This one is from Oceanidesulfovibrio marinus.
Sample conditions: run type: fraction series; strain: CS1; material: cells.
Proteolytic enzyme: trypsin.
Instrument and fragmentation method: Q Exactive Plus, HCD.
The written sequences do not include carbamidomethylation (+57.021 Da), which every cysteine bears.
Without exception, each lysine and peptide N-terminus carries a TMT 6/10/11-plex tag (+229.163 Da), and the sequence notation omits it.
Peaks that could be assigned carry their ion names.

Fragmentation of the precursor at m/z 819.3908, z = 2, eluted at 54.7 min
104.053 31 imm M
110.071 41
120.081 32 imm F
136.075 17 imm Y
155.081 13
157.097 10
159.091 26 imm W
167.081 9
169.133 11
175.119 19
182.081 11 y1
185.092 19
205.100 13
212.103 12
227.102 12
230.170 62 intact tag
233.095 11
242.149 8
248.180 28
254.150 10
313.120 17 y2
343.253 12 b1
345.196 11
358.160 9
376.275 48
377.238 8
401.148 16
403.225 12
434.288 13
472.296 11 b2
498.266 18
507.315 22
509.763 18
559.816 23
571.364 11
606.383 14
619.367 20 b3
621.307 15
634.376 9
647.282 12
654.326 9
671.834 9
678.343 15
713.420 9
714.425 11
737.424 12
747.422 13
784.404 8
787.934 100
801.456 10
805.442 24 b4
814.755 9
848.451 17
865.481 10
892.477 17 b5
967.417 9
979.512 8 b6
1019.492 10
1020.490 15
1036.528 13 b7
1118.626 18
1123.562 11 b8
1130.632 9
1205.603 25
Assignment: LEFWSSGSTTMY, near certain, 99%
Modifications: only the fixed ones
Elemental formula: C72[13C]4H109N14[15N]O23S
Theoretical neutral mass: 1636.7646 Da
Mass error: +1.5 ppm
Protein's organism: Oceanidesulfovibrio marinus
Termini: one end was not made by the enzyme
Residues whose order the peaks leave open: none